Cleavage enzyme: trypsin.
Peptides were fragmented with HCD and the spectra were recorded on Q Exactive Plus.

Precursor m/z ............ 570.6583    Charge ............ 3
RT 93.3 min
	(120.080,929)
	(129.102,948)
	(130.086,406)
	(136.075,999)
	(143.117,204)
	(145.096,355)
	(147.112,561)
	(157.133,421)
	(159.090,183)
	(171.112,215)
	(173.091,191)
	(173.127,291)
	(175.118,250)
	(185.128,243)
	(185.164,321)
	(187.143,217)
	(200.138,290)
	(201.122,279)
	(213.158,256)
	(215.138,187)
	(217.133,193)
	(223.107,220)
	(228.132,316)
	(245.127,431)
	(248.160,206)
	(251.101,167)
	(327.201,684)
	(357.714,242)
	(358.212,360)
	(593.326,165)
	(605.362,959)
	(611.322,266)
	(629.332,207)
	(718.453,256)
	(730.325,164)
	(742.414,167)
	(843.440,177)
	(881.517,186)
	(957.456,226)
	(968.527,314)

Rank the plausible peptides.
KREGASLSYLPFITK (near certain)

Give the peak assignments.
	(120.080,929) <imm F>
	(129.102,948) <y1-H2O+>
	(130.086,406) <y1-NH3+>
	(136.075,999) <imm Y>
	(143.117,204) <unknown>
	(145.096,355) <unknown>
	(147.112,561) <y1+>
	(157.133,421) <unknown>
	(159.090,183) <unknown>
	(171.112,215) <unknown>
	(173.091,191) <unknown>
	(173.127,291) <internal SL-CO>
	(175.118,250) <unknown>
	(185.128,243) <unknown>
	(185.164,321) <unknown>
	(187.143,217) <internal IT-CO>
	(200.138,290) <unknown>
	(201.122,279) <internal SL>
	(213.158,256) <unknown>
	(215.138,187) <internal IT>
	(217.133,193) <internal PF-CO>
	(223.107,220) <internal SY-CO>
	(228.132,316) <unknown>
	(245.127,431) <internal PF>
	(248.160,206) <y2+>
	(251.101,167) <internal SY>
	(327.201,684) <unknown>
	(357.714,242) <unknown>
	(358.212,360) <internal LPF>
	(593.326,165) <unknown>
	(605.362,959) <y5+>
	(611.322,266) <b6-H2O+>
	(629.332,207) <b6+>
	(718.453,256) <y6+>
	(730.325,164) <unknown>
	(742.414,167) <b7+>
	(843.440,177) <unknown>
	(881.517,186) <y7+>
	(957.456,226) <unknown>
	(968.527,314) <y8+>

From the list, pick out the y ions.
y1, y2, y5, y6, y7 and y8.